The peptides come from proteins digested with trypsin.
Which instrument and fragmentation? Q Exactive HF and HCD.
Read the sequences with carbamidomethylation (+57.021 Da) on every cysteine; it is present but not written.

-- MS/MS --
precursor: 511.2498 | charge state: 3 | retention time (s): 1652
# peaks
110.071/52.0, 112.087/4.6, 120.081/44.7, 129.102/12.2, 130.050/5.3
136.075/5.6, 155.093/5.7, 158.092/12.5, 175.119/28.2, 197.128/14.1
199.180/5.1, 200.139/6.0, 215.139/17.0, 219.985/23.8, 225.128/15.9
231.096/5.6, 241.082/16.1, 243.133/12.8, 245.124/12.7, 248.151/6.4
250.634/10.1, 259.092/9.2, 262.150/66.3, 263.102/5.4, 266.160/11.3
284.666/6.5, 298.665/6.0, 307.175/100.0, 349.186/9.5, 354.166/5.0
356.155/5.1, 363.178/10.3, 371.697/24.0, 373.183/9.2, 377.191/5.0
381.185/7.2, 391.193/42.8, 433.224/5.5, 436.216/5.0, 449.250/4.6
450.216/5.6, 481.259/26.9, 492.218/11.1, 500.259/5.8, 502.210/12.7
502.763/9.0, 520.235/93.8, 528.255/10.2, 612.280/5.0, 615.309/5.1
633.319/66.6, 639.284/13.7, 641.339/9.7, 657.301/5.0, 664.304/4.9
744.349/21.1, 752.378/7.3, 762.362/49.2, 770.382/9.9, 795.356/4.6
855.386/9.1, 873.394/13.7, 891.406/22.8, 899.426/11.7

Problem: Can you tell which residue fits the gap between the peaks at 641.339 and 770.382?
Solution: The step is 129.043; glutamate (E) has residue mass 129.043 and matches it.

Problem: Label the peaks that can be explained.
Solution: 175.119 = y1 +R, 262.150 = y2 +S, 391.193 = y3 +E, 520.235 = y4 +E, 633.319 = y5 +L, 762.362 = y6 +E, 891.406 = y7 +E, 266.160 = b2 +HK, 381.185 = b3 +D, 528.255 = b4 +F, 641.339 = b5 +L, 770.382 = b6 +E, 899.426 = b7 +E, 450.216 = b7 2+, 158.092 = y1-NH3, 245.124 = y2-NH3, 373.183 = y3-H2O, 615.309 = y5-H2O, 744.349 = y6-H2O, 873.394 = y7-H2O, 248.151 = b2-H2O, 363.178 = b3-H2O, 752.378 = b6-H2O, 500.259 = a4, 215.139 = int. LE-CO, 231.096 = int. EE-CO, 241.082 = int. EE-H2O, 243.133 = int. LE, 259.092 = int. EE, 263.102 = int. DF, 110.071 = Imm-H, 112.087 = Imm-R-NH3, 120.081 = Imm-F

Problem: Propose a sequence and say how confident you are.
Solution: HKDFLEELEESR - 99%

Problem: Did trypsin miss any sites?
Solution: Cleavage did not occur after K2; the total is 1.